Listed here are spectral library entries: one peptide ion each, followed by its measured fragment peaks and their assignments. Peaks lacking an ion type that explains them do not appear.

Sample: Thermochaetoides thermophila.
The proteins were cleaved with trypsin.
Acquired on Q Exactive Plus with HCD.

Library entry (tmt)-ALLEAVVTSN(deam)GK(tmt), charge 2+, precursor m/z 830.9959
• [230.170 100] <cleaved tag>
• [273.212 18] <a1>
• [301.206 37] <b1>
• [376.274 36] <y1>
• [386.295 11] <a2>
• [414.290 46] <b2>
• [433.296 95] <y2>
• [527.374 40] <b3>
• [548.325 9] <y3>
• [635.354 24] <y4>
• [656.417 65] <b4>
• [727.454 60] <b5>
• [736.402 48] <y5>
• [821.989 22] <precursor-H2O(2+)>
• [826.522 65] <b6>
• [835.471 61] <y6>
• [925.593 38] <b7>
• [934.542 33] <y7>
• [1005.576 41] <y8>
• [1026.634 12] <b8>
• [1134.619 36] <y9>
• [1228.697 23] <b10>
• [1247.704 24] <y10>
• [1360.787 17] <y11>
Confidence in the match: 99%

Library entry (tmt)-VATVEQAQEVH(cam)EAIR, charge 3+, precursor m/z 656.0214
• [101.071 11] <Imm-Q>
• [102.055 16] <Imm-E>
• [175.119 37] <y1>
• [200.103 7] <int QA>
• [230.170 31] <cleaved tag>
• [240.097 12] <int EQ-H2O>
• [258.108 11] <int EQ>
• [301.242 9] <a1>
• [329.238 16] <b1>
• [341.685 9] <y5(2+)>
• [359.239 11] <y3>
• [391.218 22] <y6(2+)>
• [400.275 18] <b2>
• [446.734 18] <y7-H2O(2+)>
• [483.312 12] <b3-H2O>
• [488.281 7] <y4>
• [501.322 64] <b3>
• [510.763 12] <y8-H2O(2+)>
• [511.256 20] <y8-NH3(2+)>
• [555.287 20] <y9(2+)>
• [572.397 8] <a4>
• [582.380 12] <b4-H2O>
• [600.391 90] <b4>
• [610.804 19] <y10-NH3(2+)>
• [650.018 11] <precursor-H2O(3+)>
• [650.349 46] <precursor-NH3(3+)>
• [682.362 32] <y5>
• [701.441 9] <a5>
• [729.433 100] <b5>
• [739.892 7] <b11(2+)>
• [781.430 42] <y6>
• [804.414 13] <b12(2+)>
• [819.412 11] <y14(2+)>
• [839.931 17] <b13(2+)>
• [857.491 38] <b6>
• [892.462 9] <y7-H2O>
• [896.476 11] <b14(2+)>
• [896.975 13] <b14(2+) iso1>
• [910.472 56] <y7>
• [928.530 24] <b7>
• [1021.507 20] <y8-NH3>
• [1038.531 50] <y8>
• [1092.545 8] <y9-NH3>
• [1109.568 48] <y9>
• [1220.606 7] <y10-NH3>
• [1237.626 10] <y10>
• [1366.672 9] <y11>
Confidence in the match: 90%

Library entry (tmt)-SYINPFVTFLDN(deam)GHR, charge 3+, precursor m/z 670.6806
• [110.071 2] <Imm-H>
• [120.080 16] <Imm-F>
• [136.075 3] <Imm-Y>
• [175.118 8] <y1>
• [217.133 13] <int PF-CO>
• [221.128 4] <int TF-CO>
• [230.170 7] <cleaved tag>
• [245.128 4] <int PF>
• [249.122 4] <int TF>
• [369.198 26] <y3>
• [462.259 3] <b2-H2O>
• [466.214 3] <y4-H2O>
• [480.264 15] <b2>
• [484.225 21] <y4>
• [565.353 3] <a3>
• [593.349 20] <b3>
• [599.252 12] <y5>
• [679.396 3] <a4>
• [707.391 100] <b4>
• [712.335 15] <y6>
• [859.403 13] <y7>
• [923.518 3] <a6>
• [934.488 3] <b6-NH3>
• [942.442 3] <y8-H2O>
• [951.512 11] <b6>
• [960.451 25] <y8>
• [1059.518 12] <y9>
Confidence in the match: 99%